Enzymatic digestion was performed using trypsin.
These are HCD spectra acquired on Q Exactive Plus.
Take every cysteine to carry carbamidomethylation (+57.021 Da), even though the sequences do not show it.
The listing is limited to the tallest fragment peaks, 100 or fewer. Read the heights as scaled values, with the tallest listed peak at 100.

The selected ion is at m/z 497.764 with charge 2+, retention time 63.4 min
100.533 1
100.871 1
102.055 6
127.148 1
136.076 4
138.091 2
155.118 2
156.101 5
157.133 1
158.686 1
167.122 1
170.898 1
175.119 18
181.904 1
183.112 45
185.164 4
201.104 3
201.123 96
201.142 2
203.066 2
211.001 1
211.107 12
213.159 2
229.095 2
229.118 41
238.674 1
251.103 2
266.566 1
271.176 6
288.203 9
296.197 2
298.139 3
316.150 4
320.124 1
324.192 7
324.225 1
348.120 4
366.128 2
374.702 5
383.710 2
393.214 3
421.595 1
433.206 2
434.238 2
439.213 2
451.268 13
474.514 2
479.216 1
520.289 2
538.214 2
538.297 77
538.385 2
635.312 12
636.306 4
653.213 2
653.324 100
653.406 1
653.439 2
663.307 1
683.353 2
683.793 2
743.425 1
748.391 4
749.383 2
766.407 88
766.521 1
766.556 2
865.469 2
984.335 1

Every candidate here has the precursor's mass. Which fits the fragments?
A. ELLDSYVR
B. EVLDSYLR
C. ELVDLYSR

B, which is EVLDSYLR. Matched b and y ions per candidate: 2 for A, 9 for B and 4 for C.

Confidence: 99%
Ion assignments:
| m/z | ion |
|---|---|
| 653.32 | y5 |
| 201.12 | a2 |
| 766.41 | y6 |
| 538.30 | y4 |
| 229.12 | b2 |
| 175.12 | y1 |
| 451.27 | y3 |
| 211.11 | b2-H2O |
| 635.31 | y5-H2O |
| 288.20 | y2 |
| 324.19 | b3-H2O |
| 271.18 | y2-NH3 |
| 102.06 | a1 |
| 374.70 | y6-H2O 2+ |
| 136.08 | immonium Y |
| 748.39 | y6-H2O |
| 316.15 | int(LDS) |
| 185.16 | int(VL-CO) |
| 348.12 | int(DSY-H2O) |
| 298.14 | int(LDS-H2O) |
| 203.07 | int(DS) |
| 251.10 | int(SY) |
| 749.38 | y6-NH3 |
| 865.47 | y7 |
| 439.21 | b4-H2O |
| 520.29 | y4-H2O |
| 366.13 | int(DSY) |
| 434.24 | y3-NH3 |
| 213.16 | int(VL) |
| 383.71 | y6 2+ |
| 479.22 | int(LDSY) |